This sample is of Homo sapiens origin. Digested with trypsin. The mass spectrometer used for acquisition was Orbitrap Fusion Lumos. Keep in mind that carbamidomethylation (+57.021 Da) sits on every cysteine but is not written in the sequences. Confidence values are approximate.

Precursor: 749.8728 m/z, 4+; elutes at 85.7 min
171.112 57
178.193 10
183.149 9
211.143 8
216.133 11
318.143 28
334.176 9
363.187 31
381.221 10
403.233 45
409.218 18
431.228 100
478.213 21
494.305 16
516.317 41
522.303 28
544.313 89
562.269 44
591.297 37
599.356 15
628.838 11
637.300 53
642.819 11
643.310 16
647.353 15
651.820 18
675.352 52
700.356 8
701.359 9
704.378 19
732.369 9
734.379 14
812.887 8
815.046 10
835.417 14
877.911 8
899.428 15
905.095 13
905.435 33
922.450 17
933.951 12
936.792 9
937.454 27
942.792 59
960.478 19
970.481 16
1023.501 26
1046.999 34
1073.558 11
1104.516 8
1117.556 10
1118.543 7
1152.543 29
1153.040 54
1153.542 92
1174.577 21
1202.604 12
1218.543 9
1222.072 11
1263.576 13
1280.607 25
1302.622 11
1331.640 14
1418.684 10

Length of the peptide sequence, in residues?
27 residues long.

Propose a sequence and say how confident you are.
AVLGTIHPDPEIEESKQETSMILDSEK (prob. 99%)

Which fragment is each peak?
363.19 -> y3; 478.21 -> y4; 591.30 -> y5; 704.38 -> y6; 835.42 -> y7; 922.45 -> y8; 1023.50 -> y9; 1152.54 -> y10; 1280.61 -> y11; 812.89 -> y14++; 933.95 -> y16++; 1047.00 -> y18++; 1104.52 -> y19++; 1153.04 -> y20++; 905.10 -> y24+++; 942.79 -> y25+++; 171.11 -> b2; 1263.58 -> y11-NH3; 409.22 -> GTIH internal; 905.44 -> y24+++ isotope; 1153.54 -> y20++ isotope

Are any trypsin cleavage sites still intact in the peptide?
1 found, after K16.